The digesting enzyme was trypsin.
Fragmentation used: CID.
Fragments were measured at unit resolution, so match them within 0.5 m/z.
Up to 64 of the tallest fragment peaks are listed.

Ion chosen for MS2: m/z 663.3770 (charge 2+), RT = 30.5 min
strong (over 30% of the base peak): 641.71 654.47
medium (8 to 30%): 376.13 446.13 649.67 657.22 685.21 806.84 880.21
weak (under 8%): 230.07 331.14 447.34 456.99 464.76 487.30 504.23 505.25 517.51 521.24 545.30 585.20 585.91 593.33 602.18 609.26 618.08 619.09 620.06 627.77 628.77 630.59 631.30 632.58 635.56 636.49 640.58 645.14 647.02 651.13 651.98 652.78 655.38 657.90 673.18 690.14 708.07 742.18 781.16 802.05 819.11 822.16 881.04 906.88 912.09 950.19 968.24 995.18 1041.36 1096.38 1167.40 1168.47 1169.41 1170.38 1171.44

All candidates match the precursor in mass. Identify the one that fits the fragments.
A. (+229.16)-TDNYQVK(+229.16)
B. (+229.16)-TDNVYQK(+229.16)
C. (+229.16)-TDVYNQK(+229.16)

C, i.e. (+229.16)-TDVYNQK(+229.16). Matched b and y fragment ions: 6 for A, 8 for B and 12 for C.

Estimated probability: 0.99
Labelled peaks: y1 (376.13), b2 (446.13), y2 (504.23), y3 (618.08), prec-H2O++ (654.47), b4-H2O (690.14), b4 (708.07), y4 (781.16), b5 (822.16), y5 (880.21), y5 M+1 (881.04), b6 (950.19), y6 (995.18)